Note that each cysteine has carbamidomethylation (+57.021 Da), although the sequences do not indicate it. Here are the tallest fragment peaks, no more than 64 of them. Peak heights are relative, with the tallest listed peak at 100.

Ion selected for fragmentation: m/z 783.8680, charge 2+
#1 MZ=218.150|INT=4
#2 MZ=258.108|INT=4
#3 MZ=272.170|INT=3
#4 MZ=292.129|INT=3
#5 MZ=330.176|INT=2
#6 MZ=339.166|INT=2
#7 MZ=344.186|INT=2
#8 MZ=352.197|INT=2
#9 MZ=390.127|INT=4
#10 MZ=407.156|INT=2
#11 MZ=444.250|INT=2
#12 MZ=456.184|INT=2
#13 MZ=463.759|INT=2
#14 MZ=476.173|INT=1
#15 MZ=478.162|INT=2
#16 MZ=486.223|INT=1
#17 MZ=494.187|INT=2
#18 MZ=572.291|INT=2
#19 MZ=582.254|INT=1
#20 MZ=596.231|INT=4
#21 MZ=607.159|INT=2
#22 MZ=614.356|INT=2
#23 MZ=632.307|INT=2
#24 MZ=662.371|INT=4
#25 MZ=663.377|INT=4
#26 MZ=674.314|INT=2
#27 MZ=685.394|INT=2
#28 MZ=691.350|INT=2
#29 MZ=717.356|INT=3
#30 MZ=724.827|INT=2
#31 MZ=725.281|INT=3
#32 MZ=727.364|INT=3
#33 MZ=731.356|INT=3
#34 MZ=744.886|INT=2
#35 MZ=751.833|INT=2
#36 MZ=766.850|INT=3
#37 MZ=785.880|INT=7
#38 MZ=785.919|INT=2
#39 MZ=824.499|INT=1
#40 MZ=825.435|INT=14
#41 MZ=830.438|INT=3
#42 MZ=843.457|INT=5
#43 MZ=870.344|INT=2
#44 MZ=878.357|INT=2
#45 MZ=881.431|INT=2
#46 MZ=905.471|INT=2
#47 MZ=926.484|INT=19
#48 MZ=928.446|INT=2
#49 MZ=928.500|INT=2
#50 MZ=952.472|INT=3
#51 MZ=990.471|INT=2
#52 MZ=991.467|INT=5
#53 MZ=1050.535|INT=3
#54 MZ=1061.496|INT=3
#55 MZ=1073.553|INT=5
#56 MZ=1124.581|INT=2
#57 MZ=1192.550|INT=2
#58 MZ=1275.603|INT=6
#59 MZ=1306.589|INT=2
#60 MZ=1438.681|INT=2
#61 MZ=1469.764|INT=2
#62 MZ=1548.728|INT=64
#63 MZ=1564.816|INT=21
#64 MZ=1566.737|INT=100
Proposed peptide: QYDSFTYK[hydroxyisobutyryl]TEAK [0.90]
Elemental formula: C71H103N15O25; Precursor error: -2.2 ppm; Cleavages seen: 8 of 11; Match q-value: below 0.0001; Stretches of unproven order: K8-E10, A11-K12
Assigned peaks:
- y2+, 218.15
- b2+, 292.13
- b3-NH3+, 390.13
- b3+, 407.16
- b4-H2O+, 476.17
- b4+, 494.19
- y5+, 662.37
- b6-NH3+, 725.28
- y6+, 825.44
- y7+, 926.48
- y8+, 1073.55
- y10+, 1275.60
- y11+, 1438.68
- prec+, 1566.74

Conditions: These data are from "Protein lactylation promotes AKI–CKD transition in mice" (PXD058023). Material from Mus musculus was analysed. Sample conditions: material: kidney. The peptides come from proteins digested with trypsin. Recorded on timsTOF Pro. Fragment peaks have been charge-reduced to 1+ wherever their charge could be determined.